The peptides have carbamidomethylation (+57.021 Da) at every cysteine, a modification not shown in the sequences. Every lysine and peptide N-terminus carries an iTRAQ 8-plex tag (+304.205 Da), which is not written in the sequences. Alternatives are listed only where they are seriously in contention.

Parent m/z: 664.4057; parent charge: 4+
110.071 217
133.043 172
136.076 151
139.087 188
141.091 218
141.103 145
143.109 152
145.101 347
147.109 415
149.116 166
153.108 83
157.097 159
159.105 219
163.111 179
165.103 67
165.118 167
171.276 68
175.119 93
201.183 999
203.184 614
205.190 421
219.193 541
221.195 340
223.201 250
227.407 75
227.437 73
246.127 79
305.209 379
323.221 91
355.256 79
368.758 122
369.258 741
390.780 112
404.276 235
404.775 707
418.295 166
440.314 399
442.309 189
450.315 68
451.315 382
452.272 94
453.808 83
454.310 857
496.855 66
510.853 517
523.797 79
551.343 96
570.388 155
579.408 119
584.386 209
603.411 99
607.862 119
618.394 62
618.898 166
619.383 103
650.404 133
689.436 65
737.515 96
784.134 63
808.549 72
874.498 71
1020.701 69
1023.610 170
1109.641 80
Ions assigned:
y1	451.315
y2^2	442.309
y5^2	607.862
y9^2	874.498
b1	737.515
b1^2	369.258
b2	808.549
b2^2	404.775
b3^2	454.310
b4	1020.701
b4^2	510.853
b5^2	584.386
imm. C(cam)	133.043
cleaved tag	305.209
Rank 1: KAVLFCLSEDKK (99%)
Modifications: only the fixed ones; Elemental formula: C92[13C]28H204N28[15N]4O31S; Monoisotopic mass: 2653.5912 Da; Mass error: +0.9 ppm; Intensity explained: 33%; Backbone bonds with an ion: 8 of 11; Neutral mass: 2653.594 Da

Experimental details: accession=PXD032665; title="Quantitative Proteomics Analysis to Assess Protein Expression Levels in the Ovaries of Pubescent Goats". Sample: Capra hircus. Recorded for this sample: strain: Anhui white goat; material: ovary; itraq mix: prepubertal and pubertal ovaries. The protein sample was treated with trypsin for digestion. These spectra were measured on Q Exactive HF.